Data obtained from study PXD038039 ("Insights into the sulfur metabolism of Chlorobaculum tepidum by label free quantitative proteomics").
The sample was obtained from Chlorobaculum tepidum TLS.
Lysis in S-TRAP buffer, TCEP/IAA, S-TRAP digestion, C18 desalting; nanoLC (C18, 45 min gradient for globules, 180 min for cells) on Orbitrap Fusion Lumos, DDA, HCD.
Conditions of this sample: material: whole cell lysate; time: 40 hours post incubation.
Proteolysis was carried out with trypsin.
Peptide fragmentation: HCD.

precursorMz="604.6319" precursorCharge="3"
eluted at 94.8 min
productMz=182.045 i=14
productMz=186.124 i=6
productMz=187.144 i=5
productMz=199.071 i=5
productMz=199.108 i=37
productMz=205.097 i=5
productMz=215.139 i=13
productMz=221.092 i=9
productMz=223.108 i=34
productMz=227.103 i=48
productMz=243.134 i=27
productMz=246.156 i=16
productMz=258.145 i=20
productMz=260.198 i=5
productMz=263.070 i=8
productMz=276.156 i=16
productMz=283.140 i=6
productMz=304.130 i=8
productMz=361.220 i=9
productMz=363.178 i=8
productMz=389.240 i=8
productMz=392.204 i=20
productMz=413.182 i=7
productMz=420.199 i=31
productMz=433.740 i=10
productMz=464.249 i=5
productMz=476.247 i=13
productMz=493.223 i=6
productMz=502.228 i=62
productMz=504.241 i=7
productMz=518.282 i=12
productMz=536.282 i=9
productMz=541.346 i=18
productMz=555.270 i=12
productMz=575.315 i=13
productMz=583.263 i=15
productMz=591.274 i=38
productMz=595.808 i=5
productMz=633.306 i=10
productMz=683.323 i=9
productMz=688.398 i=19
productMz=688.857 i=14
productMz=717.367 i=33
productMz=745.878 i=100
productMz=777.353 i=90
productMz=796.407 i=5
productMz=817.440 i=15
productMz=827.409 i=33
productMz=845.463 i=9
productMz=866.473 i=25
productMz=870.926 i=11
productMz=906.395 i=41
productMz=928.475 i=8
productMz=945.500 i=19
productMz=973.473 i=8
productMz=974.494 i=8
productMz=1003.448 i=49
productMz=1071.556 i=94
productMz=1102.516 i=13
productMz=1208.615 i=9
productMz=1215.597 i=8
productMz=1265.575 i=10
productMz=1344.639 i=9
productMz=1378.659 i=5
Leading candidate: ASYGGPAHPEVIDEIEK - confident, 99%
Molecular formula: C80H122N20O28; Bond coverage: 12 of 16; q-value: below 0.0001; Source protein: Phosphoglucomutase/phosphomannomutase family protein (CT0279, Q8KFP3); Location: 115-131; Taxon: Chlorobaculum tepidum; Measured neutral mass: 1810.874 Da; Order not shown by the fragments: P6-A7, P9-E10, V11-I12, E16-K17
What each peak is: y2 276.156, y3 389.240, y4 518.282, y5 633.306, y7 845.463, y9 1071.556, y9²⁺ 536.282, y10 1208.615, y12²⁺ 688.857, y13²⁺ 717.367, y14²⁺ 745.878, y15²⁺ 827.409, y16²⁺ 870.926, y2-H2O 258.145, y10-H2O²⁺ 595.808, b3-H2O 304.130, GGPA internal 283.140, GPAH internal 363.178, PEVIDE internal 683.323
Looks chimeric with: GFPEWSEEAR (2+, m/z 604.27): b2 205.097, y2 246.156, y4 504.241, y5 591.274, y6 777.353, y7 906.395, y8 1003.448